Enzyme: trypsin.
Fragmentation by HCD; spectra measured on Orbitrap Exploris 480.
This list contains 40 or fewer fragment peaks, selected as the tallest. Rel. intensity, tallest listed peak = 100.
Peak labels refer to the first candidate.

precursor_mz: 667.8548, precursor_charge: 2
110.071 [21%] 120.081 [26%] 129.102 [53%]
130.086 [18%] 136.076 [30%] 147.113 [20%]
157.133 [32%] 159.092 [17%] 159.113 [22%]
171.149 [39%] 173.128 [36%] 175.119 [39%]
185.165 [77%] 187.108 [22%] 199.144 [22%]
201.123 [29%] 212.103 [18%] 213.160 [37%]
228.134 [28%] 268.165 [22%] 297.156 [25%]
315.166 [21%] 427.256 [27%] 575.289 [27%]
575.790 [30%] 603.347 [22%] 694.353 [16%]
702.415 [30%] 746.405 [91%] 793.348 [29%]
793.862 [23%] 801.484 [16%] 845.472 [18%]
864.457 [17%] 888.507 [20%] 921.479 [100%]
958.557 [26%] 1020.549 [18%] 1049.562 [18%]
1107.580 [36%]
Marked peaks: 175.119 [y1]; 864.457 [y7]; 921.479 [y8]; 1020.549 [y9]; 1107.580 [y10]; 228.134 [b2]; 315.166 [b3]; 297.156 [b3-H2O]; 120.081 [imm(F)]
Sequences that fit:
#1 LNSVGAQIETFR, 90%
Mods: none | Elemental formula: C58H95N17O19 | Theoretical neutral mass: 1333.6990 Da | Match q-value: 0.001 | Measured neutral mass: 1333.695 Da